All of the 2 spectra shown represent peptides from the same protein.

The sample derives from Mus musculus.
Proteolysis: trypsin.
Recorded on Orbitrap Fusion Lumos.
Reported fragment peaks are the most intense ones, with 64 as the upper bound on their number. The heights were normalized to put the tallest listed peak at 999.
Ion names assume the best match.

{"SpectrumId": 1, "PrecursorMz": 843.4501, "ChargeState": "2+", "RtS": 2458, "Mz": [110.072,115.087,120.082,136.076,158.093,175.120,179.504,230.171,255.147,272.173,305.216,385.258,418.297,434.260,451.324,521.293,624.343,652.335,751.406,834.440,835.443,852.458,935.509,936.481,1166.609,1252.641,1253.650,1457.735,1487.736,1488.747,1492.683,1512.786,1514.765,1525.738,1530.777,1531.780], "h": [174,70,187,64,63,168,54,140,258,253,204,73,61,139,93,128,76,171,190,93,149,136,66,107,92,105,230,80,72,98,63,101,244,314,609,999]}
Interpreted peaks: 175.120: y1+, 272.173: y2+, 385.258: y3+, 834.440: y7+, 935.509: y8+, 1252.641: y11+, 434.260: b1+, 521.293: b2+, 652.335: b3+, 751.406: b4+, 852.458: b5+, 158.093: y1-NH3+, 255.147: y2-NH3+, 624.343: a3+, 120.082: imm F, 305.216: cleaved tag
Best candidate: (tmtpro)-ESMVTFSNTLPR
Conf.: 0.99

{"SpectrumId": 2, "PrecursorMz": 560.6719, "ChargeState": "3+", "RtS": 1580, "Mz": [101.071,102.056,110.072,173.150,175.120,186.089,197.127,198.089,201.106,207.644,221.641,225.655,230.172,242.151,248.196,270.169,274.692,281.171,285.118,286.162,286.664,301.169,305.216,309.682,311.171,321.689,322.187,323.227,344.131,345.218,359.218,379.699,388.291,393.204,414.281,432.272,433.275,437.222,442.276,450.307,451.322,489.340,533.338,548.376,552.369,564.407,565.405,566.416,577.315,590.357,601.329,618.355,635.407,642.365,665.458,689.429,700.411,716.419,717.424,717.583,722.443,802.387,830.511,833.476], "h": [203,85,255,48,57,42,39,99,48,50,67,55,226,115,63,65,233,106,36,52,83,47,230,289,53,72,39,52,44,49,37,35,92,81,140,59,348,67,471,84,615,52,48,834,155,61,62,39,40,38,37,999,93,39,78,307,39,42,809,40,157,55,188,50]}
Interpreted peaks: 451.322: y1+, 548.376: y2+, 274.692: y2++, 635.407: y3+, 722.443: y4+, 433.275: b1+, 618.355: b3+, 717.424: b4+, 830.511: b5+, 833.476: y5-NH3+, 601.329: b3-NH3+, 533.338: a2+, 590.357: a3+, 689.429: a4+, 186.089: QG internal, 242.151: LQ internal, 101.071: imm Q, 305.216: cleaved tag
Best candidate: (tmtpro)-QQGVLQSSPK(tmtpro)
Conf.: 0.99

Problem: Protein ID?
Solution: Phospholipid phosphatase-related protein type 4 (Plppr4, Q7TME0).

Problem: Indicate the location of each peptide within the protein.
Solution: ESMVTFSNTLPR (409-420), QQGVLQSSPK (587-596).

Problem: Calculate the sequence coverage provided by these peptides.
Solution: Covered: 22 of 766 residues = 3%.